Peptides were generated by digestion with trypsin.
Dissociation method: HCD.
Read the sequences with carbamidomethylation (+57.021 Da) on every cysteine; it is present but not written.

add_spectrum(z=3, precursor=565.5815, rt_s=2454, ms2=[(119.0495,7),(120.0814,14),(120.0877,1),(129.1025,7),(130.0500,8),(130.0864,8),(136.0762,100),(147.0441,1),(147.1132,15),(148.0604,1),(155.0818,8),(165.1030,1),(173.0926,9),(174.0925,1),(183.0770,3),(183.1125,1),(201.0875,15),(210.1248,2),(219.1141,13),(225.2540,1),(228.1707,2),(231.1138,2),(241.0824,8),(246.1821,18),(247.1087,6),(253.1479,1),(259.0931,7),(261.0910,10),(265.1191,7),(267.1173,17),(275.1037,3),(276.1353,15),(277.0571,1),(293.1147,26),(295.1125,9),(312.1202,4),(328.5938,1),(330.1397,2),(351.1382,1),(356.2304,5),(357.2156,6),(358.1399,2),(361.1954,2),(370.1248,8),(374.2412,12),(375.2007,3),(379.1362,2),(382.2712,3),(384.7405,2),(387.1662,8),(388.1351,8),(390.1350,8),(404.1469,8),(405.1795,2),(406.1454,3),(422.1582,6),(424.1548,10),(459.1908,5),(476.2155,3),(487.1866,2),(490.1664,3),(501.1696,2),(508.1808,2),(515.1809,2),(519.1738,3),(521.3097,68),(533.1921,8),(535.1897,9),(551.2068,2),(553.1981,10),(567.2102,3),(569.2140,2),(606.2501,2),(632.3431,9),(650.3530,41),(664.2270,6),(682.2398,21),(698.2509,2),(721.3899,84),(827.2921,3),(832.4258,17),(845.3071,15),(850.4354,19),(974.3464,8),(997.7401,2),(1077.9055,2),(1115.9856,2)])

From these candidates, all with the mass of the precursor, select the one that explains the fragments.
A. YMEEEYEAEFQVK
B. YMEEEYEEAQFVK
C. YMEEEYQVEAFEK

(A)
Ion types: b and y; matched: 14 for A, 12 for B and 7 for C.

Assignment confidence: secure
Identified fragments: 147.1132: y1; 246.1821: y2; 374.2412: y3; 521.3097: y4; 650.3530: y5; 721.3899: y6; 361.1954: y6^2; 850.4354: y7; 295.1125: b2; 424.1548: b3; 553.1981: b4; 682.2398: b5; 845.3071: b6; 974.3464: b7; 129.1025: y1-18; 130.0864: y1-17; 228.1707: y2-18; 356.2304: y3-18; 357.2156: y3-17; 632.3431: y5-18; 832.4258: y7-18; 406.1454: b3-18; 535.1897: b4-18; 664.2270: b5-18; 827.2921: b6-18; 267.1173: a2; 173.0926: EA-28 internal; 183.0770: EA-18 internal; 201.0875: EA internal; 241.0824: EE-18 internal; 259.0931: EE internal; 261.0910: ME internal; 265.1191: EY-28 internal; 275.1037: EY-18 internal; 276.1353: FQ internal; 293.1147: EY internal; 370.1248: EEE-18 internal; 375.2007: FQV internal; 387.1662: EFQ-18 internal; 388.1351: EEE internal; 390.1350: MEE internal; 404.1469: EEY-18 internal; 405.1795: EFQ internal; 422.1582: EEY internal; 476.2155: AEFQ internal; 519.1738: MEEE internal; 120.0814: Imm-F; 136.0762: Imm-Y